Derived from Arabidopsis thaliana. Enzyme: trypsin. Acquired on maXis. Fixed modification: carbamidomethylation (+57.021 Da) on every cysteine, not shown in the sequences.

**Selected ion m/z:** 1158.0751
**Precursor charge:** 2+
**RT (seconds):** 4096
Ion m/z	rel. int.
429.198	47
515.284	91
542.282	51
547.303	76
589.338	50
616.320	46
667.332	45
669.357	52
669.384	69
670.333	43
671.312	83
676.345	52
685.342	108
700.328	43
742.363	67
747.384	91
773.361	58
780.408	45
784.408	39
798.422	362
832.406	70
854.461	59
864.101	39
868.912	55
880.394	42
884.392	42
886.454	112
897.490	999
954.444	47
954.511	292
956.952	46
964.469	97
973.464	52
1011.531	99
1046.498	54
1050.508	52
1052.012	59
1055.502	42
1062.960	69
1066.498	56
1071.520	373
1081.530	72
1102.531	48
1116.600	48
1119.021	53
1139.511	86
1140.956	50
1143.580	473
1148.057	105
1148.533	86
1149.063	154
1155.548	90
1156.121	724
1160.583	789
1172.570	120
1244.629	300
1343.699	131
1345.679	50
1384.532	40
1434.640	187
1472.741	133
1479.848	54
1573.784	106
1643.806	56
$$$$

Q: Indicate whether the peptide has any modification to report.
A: No, there is none to report.

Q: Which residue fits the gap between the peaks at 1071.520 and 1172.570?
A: Difference 101.050, in line with threonine (T) (residue mass 101.048).

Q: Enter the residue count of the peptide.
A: The peptide is 21 residues long.

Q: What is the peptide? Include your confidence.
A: {"IEEGIEATEVTPAEVAEQLMR": 0.99}

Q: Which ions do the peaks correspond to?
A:
429.20  b4
542.28  b5
547.30  y4
676.35  y5
742.36  b7
747.38  y6
954.44  b9-H2O
1071.52  b10
1143.58  y10
1149.06  prec-H2O++
1172.57  b11
1244.63  y11
1343.70  y12
1472.74  y13
1573.78  y14